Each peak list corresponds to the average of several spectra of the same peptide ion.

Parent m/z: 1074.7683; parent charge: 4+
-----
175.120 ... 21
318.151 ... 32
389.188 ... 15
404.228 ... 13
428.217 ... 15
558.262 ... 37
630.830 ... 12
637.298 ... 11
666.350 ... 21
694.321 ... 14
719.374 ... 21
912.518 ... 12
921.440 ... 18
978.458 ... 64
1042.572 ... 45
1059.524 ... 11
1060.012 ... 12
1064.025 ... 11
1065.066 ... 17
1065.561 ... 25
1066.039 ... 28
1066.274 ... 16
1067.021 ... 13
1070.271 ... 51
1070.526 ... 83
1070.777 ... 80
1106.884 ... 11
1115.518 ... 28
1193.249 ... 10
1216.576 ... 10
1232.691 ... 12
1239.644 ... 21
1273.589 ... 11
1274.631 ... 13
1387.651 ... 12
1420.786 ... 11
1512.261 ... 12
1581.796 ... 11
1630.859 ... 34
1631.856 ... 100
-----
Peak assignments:
ion	m/z
y1	175.120
y4	404.228
y11++	558.262
b12++	630.830
y13++	637.298
b13++	666.350
y7	719.374
y9	921.440
y10	978.458
b21++	1065.066
b21++ isotope	1065.561
prec-H2O++++	1070.271
prec-NH3++++	1070.526
prec-NH3++++ isotope	1070.777
b32+++	1106.884
y11	1115.518
b35+++	1193.249
y12	1216.576
b24++	1239.644
y13	1273.589
b25-NH3++	1274.631
b29++	1512.261
Possible sequences:
1. HRDLLGATNPANALAGTLRADYADSLTEN[Deamidated]GTHGSDSVESAAR 0.90
Monoisotopic mass: 4295.0439 Da | Backbone bonds with an ion: 12 of 41 | Taxon: Escherichia coli | Order not shown by the fragments: H1-N12, L14-D21, Y22-D24, S25-N29, S34-D35, S36-E38, S39-A41

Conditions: The sample was obtained from Escherichia coli. Fragment ions were generated by HCD.